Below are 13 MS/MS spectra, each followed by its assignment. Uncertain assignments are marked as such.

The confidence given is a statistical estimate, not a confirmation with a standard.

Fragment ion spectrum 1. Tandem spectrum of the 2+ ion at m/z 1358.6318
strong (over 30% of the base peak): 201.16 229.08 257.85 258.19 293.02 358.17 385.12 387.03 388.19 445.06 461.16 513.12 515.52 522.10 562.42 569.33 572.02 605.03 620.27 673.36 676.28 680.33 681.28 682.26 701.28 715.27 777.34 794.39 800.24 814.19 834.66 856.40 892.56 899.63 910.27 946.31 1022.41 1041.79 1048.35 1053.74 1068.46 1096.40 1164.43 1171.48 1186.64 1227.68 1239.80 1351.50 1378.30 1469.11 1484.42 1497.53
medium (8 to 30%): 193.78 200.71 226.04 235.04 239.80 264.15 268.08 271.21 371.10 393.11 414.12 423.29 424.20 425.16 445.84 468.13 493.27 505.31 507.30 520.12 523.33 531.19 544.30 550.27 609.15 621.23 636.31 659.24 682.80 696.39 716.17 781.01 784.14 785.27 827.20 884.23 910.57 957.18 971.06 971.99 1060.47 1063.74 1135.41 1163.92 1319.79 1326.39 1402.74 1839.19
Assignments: {"201.16": "a_2", "229.08": "b_2", "358.17": "b_3", "371.10": "y_3-NH3", "388.19": "y_3", "445.06": "b_4", "680.33": "y_5", "781.01": "y_13-H2O²⁺", "794.39": "y_6", "1022.41": "y_8"}
Assignment: DIESSTVQDYNSNQILDNYELQK (prob. 90%)
Modifications: none
Calculated monoisotopic mass: 2715.2511 Da
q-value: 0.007

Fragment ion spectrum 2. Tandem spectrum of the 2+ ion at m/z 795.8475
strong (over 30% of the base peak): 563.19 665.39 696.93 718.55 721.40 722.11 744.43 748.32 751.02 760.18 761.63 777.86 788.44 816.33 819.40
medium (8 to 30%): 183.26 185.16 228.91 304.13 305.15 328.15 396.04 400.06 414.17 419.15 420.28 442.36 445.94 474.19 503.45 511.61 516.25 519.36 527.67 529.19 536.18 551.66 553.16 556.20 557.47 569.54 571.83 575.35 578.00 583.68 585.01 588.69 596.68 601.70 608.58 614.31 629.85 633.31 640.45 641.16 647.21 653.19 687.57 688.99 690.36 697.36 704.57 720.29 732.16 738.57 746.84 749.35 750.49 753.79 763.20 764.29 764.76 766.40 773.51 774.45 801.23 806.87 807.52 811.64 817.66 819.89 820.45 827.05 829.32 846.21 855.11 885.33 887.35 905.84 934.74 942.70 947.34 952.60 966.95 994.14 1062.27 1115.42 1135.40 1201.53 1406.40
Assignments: no ion series assigned
Assignment: unknown

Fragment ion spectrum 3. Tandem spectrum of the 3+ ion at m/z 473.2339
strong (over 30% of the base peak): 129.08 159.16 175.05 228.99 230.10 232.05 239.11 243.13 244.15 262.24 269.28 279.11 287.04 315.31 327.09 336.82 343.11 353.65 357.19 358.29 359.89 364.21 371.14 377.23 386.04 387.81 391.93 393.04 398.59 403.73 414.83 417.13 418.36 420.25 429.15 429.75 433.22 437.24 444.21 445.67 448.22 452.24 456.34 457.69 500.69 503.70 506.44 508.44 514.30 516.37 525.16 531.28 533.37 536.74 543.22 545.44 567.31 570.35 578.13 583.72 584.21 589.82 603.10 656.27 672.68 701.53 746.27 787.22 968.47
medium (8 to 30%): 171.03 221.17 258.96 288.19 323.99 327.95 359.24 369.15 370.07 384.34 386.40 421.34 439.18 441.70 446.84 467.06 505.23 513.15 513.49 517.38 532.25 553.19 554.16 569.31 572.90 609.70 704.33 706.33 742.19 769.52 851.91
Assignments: no ion series assigned
Assignment: none found

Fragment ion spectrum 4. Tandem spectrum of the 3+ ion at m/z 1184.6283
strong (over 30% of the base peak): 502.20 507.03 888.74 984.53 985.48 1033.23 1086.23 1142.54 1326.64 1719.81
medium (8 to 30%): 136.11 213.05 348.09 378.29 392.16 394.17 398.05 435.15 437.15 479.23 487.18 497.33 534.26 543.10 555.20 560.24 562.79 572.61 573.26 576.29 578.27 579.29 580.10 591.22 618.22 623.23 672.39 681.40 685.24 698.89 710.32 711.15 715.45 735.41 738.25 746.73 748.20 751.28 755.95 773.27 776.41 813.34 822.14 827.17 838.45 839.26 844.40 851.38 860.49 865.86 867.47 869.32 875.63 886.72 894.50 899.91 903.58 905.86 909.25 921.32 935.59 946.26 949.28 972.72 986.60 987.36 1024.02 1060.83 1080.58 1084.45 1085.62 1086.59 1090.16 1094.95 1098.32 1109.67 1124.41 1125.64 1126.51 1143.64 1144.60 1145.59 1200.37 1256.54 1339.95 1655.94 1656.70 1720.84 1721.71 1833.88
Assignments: no ion series assigned
Assignment: unknown

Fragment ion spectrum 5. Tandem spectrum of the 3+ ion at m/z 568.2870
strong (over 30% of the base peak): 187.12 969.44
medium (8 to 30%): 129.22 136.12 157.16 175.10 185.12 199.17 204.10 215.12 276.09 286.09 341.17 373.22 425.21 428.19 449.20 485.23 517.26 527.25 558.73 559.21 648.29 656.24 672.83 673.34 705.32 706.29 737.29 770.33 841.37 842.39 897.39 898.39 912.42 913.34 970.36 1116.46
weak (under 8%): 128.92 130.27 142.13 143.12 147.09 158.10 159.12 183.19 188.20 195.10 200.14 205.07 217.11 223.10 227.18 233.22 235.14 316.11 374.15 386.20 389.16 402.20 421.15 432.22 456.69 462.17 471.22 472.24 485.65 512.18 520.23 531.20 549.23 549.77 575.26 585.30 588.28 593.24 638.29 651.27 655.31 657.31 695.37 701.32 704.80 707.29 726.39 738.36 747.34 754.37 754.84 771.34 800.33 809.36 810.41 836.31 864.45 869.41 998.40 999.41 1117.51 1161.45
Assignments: {"136.12": "Imm-Y", "157.16": "y_1-H2O", "175.10": "y_1", "199.17": "a_2", "227.18": "b_2", "286.09": "a_3", "425.21": "y_3", "449.20": "y_7²⁺", "651.27": "y_5-H2O", "695.37": "y_11²⁺", "705.32": "b_6", "800.33": "y_6", "897.39": "y_7", "898.39": "y_7 13C", "998.40": "y_8", "999.41": "y_8 13C", "1161.45": "y_9"}
Assignment: LISEVYTPMEDHLR (prob. 90%)
Modifications: none
Calculated monoisotopic mass: 1701.8396 Da
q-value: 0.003

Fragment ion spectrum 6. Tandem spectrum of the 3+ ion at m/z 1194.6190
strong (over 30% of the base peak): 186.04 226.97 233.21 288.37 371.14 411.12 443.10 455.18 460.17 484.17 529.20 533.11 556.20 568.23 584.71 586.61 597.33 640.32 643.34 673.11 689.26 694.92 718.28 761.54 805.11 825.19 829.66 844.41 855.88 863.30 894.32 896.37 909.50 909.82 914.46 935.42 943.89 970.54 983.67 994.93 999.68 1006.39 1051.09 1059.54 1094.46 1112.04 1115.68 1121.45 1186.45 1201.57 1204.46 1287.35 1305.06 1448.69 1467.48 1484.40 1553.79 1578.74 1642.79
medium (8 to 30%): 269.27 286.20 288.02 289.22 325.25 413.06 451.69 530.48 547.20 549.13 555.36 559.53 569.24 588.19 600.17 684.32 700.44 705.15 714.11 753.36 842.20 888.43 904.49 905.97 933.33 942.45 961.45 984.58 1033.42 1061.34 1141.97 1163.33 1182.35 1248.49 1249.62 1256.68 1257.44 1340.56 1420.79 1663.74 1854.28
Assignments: no ion series assigned
Assignment: none found

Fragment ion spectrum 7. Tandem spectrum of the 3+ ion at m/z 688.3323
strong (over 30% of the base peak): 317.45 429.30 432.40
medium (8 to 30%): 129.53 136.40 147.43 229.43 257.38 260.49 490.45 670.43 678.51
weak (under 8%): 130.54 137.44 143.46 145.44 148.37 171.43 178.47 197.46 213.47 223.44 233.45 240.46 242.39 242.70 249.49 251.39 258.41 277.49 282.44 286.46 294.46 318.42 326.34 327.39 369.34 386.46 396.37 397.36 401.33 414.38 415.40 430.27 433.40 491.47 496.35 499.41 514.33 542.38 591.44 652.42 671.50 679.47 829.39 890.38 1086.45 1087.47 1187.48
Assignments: no ion series assigned
Assignment: no confident match

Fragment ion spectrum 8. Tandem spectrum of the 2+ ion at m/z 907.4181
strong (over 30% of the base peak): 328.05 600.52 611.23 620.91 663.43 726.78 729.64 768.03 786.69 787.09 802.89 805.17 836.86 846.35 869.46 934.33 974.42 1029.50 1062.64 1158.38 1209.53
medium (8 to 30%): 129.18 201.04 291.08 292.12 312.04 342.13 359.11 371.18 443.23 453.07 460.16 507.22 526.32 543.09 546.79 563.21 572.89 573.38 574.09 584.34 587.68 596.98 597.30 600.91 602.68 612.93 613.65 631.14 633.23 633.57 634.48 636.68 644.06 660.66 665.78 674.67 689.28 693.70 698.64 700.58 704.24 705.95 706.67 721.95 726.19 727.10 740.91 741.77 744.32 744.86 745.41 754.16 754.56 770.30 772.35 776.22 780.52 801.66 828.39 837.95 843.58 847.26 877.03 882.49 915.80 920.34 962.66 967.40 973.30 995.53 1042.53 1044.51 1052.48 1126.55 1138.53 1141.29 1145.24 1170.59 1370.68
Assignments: {"342.13": "y_3-NH3", "359.11": "y_3", "460.16": "y_4", "772.35": "y_7-NH3", "828.39": "y_8-H2O", "846.35": "y_8", "847.26": "y_8 13C", "974.42": "y_9"}
Assignment: SEM(ox)ELAYQGEVTTPSR (prob. 35%); else none of these (prob. 65%)

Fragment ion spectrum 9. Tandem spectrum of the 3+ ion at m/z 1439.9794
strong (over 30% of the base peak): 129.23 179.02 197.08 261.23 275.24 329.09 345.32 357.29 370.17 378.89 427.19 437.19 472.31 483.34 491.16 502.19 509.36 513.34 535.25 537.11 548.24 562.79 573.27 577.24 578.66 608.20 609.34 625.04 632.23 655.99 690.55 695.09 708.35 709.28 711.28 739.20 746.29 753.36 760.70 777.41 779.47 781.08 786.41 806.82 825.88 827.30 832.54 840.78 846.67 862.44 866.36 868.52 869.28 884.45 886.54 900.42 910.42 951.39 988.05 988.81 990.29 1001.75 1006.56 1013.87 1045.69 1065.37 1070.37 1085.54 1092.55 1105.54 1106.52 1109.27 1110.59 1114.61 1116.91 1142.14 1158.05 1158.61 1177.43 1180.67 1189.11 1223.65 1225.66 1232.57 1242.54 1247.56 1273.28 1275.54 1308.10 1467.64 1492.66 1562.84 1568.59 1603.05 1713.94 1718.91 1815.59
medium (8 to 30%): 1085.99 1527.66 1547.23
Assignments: no ion series assigned
Assignment: none found

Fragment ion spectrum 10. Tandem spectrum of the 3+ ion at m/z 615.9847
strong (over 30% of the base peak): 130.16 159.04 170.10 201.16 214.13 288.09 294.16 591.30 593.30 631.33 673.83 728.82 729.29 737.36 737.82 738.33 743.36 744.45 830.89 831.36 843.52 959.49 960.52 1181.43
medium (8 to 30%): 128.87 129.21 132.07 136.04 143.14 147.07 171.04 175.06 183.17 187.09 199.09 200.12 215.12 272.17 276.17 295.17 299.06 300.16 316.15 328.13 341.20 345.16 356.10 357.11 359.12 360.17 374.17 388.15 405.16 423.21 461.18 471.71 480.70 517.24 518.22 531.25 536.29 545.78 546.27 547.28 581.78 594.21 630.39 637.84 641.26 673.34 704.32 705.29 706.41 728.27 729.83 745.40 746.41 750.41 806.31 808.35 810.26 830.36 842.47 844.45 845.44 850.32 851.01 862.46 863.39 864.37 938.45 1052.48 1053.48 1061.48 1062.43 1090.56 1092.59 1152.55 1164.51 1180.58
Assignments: {"147.07": "y_1", "159.04": "Imm-W", "276.17": "y_2-H2O", "294.16": "y_2", "345.16": "a_2", "423.21": "y_3", "531.25": "y_10²⁺", "536.29": "y_4", "593.30": "y_5", "637.84": "y_12²⁺", "673.83": "y_13²⁺", "737.36": "y_14²⁺", "830.89": "y_15²⁺", "850.32": "b_15²⁺", "1061.48": "y_10"}
Assignment: WWQAGRPATAQGLEFK (prob. 99%)
Modifications: none
Calculated monoisotopic mass: 1844.9322 Da
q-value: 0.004

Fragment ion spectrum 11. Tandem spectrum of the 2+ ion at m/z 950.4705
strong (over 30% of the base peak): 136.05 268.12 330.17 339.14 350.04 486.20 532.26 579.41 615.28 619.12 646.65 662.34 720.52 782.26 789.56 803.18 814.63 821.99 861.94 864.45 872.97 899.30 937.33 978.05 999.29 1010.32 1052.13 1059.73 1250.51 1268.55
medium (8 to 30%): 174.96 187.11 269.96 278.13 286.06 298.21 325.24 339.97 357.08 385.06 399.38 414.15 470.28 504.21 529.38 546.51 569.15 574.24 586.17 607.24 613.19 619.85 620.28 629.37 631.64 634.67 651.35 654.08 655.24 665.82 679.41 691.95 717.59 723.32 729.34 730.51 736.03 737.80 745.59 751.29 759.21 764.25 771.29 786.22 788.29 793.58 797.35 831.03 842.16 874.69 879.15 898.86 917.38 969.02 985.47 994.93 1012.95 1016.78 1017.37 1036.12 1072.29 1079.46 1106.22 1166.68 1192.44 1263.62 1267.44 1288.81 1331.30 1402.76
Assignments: no ion series assigned
Assignment: none found

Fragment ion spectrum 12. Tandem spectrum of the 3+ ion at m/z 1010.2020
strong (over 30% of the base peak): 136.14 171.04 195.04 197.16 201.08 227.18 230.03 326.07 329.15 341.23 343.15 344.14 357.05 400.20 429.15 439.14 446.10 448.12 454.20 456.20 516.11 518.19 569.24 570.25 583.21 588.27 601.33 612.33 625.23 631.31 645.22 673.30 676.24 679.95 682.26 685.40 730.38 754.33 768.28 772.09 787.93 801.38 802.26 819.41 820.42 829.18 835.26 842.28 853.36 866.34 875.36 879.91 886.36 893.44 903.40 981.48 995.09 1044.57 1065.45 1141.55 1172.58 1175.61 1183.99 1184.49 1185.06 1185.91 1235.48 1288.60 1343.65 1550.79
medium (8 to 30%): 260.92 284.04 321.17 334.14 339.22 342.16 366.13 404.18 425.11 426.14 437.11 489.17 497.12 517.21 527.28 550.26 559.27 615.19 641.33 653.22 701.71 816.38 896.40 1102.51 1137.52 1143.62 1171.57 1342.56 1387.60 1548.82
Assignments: no ion series assigned
Assignment: none found

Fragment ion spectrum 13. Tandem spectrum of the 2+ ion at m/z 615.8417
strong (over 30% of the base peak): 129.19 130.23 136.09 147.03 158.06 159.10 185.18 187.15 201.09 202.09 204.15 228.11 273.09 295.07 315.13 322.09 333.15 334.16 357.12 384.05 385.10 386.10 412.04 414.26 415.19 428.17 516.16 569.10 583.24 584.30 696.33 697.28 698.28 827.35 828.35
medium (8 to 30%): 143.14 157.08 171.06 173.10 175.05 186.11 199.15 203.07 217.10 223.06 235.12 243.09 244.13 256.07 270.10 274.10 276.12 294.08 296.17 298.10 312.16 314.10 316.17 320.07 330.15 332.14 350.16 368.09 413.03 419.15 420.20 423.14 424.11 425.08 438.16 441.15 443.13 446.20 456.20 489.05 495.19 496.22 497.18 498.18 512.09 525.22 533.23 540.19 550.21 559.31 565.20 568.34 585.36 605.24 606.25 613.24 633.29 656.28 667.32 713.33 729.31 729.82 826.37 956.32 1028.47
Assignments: no ion series assigned
Assignment: unassigned

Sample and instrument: The sample is from Trichodesmium erythraeum IMS101. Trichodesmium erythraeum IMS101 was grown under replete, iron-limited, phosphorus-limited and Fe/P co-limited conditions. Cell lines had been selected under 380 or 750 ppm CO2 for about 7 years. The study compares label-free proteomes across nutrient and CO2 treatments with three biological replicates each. Sample conditions: strain: IMS101. The proteins underwent trypsin digestion. Measured on Orbitrap Fusion. Fragment tolerance: 0.5 m/z.